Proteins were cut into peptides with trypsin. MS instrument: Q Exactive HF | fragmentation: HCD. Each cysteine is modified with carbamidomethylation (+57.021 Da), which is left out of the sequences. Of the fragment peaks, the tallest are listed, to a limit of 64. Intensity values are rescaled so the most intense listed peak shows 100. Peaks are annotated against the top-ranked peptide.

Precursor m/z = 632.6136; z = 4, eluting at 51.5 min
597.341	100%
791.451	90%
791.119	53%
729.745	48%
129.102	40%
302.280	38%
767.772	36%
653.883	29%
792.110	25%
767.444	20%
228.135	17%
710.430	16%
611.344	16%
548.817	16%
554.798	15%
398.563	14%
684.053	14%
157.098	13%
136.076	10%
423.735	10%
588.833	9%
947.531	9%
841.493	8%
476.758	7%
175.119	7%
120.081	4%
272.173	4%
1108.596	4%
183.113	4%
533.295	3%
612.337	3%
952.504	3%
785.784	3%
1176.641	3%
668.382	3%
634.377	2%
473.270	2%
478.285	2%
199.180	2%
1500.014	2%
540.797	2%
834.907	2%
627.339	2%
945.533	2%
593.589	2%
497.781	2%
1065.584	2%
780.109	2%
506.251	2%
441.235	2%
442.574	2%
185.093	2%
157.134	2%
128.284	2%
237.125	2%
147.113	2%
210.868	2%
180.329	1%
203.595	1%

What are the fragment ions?
y1 +R (175.119); y9++ (548.817); y10++ +P (597.341); y10+++ (398.563); y11++ +L (653.883); y12++ +L (710.430); y14++ +VY (841.493); y16++ +PD (947.531); y17+++ +R (684.053); y18+++ +H (729.745); y19+++ +L (767.444); y20+++ +A (791.119); y20++++ (593.589); b2 +GV (157.098); b3 +A (228.135); b5 +LH (478.285); b6 +R (634.377); b8++ +PD (423.735); b9 +V (945.533); b9++ (473.270); b10 +Y (1108.596); b10++ (554.798); b11++ +L (611.344); y10-NH3 (1176.641); y10-NH3++ (588.833); b15-H2O++ (791.451); a2 (129.102); int. HRPD (506.251); imm(Y) (136.076); y19+++ M+1 (767.772)

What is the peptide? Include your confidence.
{"GVALHRPDVYLLPPAREQLNLR": "near certain"}